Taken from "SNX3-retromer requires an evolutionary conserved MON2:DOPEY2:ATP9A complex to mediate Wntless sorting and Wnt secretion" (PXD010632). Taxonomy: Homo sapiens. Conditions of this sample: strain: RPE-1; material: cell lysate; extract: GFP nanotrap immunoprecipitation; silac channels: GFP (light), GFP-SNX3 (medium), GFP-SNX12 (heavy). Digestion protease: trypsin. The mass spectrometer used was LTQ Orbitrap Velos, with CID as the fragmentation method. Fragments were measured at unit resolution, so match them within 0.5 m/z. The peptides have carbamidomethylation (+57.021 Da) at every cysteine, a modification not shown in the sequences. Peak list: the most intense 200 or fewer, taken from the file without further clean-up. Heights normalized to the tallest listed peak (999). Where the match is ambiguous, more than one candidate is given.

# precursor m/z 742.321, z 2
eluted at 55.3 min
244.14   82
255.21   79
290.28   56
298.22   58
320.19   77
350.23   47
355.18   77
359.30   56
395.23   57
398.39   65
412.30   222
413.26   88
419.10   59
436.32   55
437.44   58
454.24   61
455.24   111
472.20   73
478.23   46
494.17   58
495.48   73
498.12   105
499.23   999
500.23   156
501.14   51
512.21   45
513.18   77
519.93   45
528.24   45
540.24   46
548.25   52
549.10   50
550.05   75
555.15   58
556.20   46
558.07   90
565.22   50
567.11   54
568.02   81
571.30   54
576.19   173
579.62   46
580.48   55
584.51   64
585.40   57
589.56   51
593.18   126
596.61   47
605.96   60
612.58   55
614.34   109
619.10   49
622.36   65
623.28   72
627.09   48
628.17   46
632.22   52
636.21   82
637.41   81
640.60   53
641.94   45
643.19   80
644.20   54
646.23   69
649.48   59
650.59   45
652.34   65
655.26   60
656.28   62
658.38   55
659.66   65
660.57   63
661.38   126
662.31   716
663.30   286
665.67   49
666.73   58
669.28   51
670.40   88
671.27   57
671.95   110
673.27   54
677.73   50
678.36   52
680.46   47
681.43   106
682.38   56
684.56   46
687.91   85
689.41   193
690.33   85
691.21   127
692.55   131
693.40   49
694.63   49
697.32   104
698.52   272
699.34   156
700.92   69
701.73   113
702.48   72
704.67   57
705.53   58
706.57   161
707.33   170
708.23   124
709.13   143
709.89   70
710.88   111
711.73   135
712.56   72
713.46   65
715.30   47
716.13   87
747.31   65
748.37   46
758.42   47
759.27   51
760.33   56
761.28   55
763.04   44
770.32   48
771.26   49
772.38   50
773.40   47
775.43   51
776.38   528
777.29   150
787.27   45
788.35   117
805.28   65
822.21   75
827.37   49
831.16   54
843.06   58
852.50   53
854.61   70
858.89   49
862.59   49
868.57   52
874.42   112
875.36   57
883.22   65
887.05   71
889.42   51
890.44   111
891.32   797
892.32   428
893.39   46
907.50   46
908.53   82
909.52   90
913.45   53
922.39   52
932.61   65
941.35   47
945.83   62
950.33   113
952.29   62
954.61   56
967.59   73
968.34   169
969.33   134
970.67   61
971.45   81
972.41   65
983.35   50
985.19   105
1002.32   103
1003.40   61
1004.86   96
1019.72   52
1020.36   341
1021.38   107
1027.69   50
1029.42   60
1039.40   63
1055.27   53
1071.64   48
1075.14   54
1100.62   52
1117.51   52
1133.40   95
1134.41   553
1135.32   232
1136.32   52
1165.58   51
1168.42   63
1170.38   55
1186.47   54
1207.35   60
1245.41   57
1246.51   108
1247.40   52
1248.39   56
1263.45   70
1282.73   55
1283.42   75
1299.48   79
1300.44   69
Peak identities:
- 298.22: y2
- 412.30: y3
- 499.23: y4
- 662.31: y5
- 776.38: y6
- 891.32: y7
- 1020.36: y8
- 1134.41: y9
- 1263.45: y10
- 593.18: b5
- 822.21: b7
- 985.19: b8
- 1186.47: b10
- 1299.48: b11
- 395.23: y3-NH3
- 1246.51: y10-NH3
- 576.19: b5-NH3
- 691.21: b6-NH3
- 968.34: b8-NH3
- 1055.27: b9-NH3
- 565.22: a5
- 500.23: y4 13C
- 663.30: y5 13C
- 777.29: y6 13C
- 892.32: y7 13C
- 1021.38: y8 13C
- 1135.32: y9 13C
- 1247.40: y10-NH3 13C
- 1300.44: b11 13C
First choice: GYENEDNYSNIR[Label:13C(6)15N(4)] [99%]
Monoisotopic mass: 1482.6251 Da
Matched intensity: 37%
Bonds covered: 10 of 11